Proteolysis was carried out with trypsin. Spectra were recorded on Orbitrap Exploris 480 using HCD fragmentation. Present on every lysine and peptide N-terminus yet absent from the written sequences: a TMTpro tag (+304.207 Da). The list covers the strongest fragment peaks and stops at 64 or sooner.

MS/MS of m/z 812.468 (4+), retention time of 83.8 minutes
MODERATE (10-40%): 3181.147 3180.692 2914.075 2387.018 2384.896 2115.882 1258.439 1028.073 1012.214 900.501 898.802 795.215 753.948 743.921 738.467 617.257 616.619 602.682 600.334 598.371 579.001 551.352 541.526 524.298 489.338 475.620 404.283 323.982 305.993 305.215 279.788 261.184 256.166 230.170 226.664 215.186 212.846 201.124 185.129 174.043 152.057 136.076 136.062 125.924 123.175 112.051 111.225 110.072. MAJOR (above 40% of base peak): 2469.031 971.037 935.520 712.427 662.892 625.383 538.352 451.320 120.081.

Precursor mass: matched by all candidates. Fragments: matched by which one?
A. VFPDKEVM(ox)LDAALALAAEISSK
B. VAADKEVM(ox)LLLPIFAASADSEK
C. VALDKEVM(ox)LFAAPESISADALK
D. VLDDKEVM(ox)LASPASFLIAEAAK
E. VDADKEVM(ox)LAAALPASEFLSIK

Candidate A. Counting the matched b and y ions gives 11 for A, 2 for B, 2 for C, 3 for D and 2 for E.

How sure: confident, 99%
Marked peaks: 120.081 -> imm. F; 185.129 -> internal AL; 201.124 -> internal IS; 256.166 -> internal AAL; 305.215 -> cleaved tag; 404.283 -> b1; 451.320 -> y1; 538.352 -> y2; 551.352 -> b2; 598.371 -> b5(2+); 625.383 -> y3; 662.892 -> b6(2+); 712.427 -> b7(2+); 738.467 -> y4; 935.520 -> b11(2+); 971.037 -> b12(2+)